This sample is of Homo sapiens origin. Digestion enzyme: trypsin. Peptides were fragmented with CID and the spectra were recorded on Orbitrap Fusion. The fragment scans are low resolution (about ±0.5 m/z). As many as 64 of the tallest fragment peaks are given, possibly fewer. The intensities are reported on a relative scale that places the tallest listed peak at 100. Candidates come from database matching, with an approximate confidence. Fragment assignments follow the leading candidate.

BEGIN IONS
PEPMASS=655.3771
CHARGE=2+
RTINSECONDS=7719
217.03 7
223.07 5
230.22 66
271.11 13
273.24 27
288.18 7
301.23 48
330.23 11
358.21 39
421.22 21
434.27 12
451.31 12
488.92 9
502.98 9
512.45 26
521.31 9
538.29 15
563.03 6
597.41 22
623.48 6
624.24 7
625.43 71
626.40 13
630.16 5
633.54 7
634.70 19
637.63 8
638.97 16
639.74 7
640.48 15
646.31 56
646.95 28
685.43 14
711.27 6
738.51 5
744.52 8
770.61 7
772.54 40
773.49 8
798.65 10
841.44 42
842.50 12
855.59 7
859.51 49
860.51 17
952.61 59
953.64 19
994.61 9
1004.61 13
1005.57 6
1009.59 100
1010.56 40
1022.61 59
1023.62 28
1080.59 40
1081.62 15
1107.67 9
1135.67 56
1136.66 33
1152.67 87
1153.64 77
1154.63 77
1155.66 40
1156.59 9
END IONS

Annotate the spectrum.
288.18 y2, 451.31 y3, 538.29 y4, 685.43 y5, 855.59 y7, 952.61 y8, 1009.59 y9, 301.23 b1, 358.21 b2, 512.45 b4, 625.43 b5, 772.54 b6, 859.51 b7, 1022.61 b8, 1135.67 b9, 434.27 y3-NH3, 521.31 y4-NH3, 1004.61 b8-H2O, 273.24 a1, 330.23 a2, 597.41 a5, 744.52 a6, 994.61 a8, 1107.67 a9, 646.31 precursor-H2O++, 626.40 b5 13C, 773.49 b6 13C, 860.51 b7 13C, 953.64 y8 13C, 1010.56 y9 13C, 1023.62 b8 13C, 1136.66 b9 13C

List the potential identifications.
(+229.16)-AGPGLFSYIR
Reliability: high

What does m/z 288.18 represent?
m/z 288.18, ion y2, the last 2 residues (IR), charge 1+.

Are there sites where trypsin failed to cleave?
None.